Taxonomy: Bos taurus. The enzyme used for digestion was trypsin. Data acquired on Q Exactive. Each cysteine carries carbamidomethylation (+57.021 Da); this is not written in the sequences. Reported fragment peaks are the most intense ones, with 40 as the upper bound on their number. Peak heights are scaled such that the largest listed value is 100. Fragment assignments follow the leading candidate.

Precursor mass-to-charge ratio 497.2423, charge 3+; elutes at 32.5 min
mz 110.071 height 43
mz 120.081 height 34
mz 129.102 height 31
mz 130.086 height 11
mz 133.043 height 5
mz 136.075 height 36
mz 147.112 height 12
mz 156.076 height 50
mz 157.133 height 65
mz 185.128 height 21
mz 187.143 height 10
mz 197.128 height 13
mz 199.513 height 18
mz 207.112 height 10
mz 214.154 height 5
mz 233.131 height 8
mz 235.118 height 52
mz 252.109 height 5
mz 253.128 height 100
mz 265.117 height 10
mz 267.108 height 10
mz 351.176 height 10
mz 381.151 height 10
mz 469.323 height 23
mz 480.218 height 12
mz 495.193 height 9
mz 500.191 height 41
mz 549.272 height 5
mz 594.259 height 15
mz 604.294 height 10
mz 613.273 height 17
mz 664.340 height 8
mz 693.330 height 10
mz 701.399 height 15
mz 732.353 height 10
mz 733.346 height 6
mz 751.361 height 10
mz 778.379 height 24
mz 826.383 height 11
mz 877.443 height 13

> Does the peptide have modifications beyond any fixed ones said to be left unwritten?
No modification to report.

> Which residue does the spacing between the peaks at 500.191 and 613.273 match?
Measured gap 113.082 versus residue mass 113.084: a match to leucine or isoleucine (L/I).

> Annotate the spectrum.
H immonium at 110.071; C(cam) immonium at 133.043; y1 at 156.076; a2 at 157.133; b2 at 185.128; y2-H2O at 235.118; int NH at 252.109; y2 at 253.128; int HE at 267.108; int VNH at 351.176; int NHE at 381.151; int VNHE at 480.218; int NHEN at 495.193; y4 at 500.191; y5 at 613.273; b6 at 664.340; b7 at 778.379; y7 at 826.383; b8 at 877.443

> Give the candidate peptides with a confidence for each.
- ALVNHENVISCPH - 99%

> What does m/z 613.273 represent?
m/z 613.273 is due to y5, that is, the last 5 residues (ISCPH), charge 1+.

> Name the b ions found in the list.
b2, b6, b7 and b8.

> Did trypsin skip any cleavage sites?
The peptide contains none.

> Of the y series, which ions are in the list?
y1, y2, y4, y5 and y7.